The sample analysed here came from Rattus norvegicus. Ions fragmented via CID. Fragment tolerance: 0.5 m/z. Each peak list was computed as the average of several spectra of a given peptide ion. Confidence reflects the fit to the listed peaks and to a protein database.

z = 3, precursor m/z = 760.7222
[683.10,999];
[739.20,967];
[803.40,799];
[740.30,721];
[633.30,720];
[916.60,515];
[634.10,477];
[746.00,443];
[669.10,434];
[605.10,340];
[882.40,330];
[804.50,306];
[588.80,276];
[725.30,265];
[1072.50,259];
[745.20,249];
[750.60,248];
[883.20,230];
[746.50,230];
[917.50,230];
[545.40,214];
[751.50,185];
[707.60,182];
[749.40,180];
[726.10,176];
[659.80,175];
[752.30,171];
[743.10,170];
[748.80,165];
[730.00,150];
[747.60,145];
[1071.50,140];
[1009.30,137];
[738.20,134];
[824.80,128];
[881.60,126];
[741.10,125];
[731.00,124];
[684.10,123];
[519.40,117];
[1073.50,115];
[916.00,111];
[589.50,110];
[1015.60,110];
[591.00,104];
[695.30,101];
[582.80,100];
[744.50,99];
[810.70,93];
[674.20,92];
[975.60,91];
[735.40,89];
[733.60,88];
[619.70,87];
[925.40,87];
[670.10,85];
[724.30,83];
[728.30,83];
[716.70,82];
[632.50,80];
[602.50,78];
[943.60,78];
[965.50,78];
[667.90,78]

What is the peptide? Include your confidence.
1. Q[Gln->pyro-Glu]FEEPRPGFHGVLGINSVTGR (prob. 99%)

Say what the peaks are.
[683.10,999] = b12(2+);
[739.20,967] = b13(2+);
[803.40,799] = y8;
[740.30,721] = n/a;
[633.30,720] = y6;
[916.60,515] = y9;
[634.10,477] = n/a;
[746.00,443] = n/a;
[669.10,434] = n/a;
[605.10,340] = b10(2+) or y12(2+);
[882.40,330] = y17(2+);
[804.50,306] = y8 isotope;
[588.80,276] = n/a;
[725.30,265] = n/a;
[1072.50,259] = y11;
[745.20,249] = n/a;
[750.60,248] = n/a;
[883.20,230] = n/a;
[746.50,230] = y7;
[917.50,230] = y9 isotope;
[545.40,214] = n/a;
[751.50,185] = n/a;
[707.60,182] = y14(2+);
[749.40,180] = n/a;
[726.10,176] = n/a;
[659.80,175] = n/a;
[752.30,171] = n/a;
[743.10,170] = n/a;
[748.80,165] = n/a;
[730.00,150] = n/a;
[747.60,145] = y7 isotope;
[1071.50,140] = b9;
[1009.30,137] = n/a;
[738.20,134] = n/a;
[824.80,128] = n/a;
[881.60,126] = b16(2+);
[741.10,125] = n/a;
[731.00,124] = n/a;
[684.10,123] = n/a;
[519.40,117] = y5;
[1073.50,115] = y11 isotope;
[916.00,111] = n/a;
[589.50,110] = n/a;
[1015.60,110] = y10;
[591.00,104] = n/a;
[695.30,101] = n/a;
[582.80,100] = n/a;
[744.50,99] = n/a;
[810.70,93] = n/a;
[674.20,92] = n/a;
[975.60,91] = n/a;
[735.40,89] = n/a;
[733.60,88] = n/a;
[619.70,87] = n/a;
[925.40,87] = n/a;
[670.10,85] = n/a;
[724.30,83] = n/a;
[728.30,83] = n/a;
[716.70,82] = n/a;
[632.50,80] = n/a;
[602.50,78] = n/a;
[943.60,78] = n/a;
[965.50,78] = b18-H2O(2+);
[667.90,78] = n/a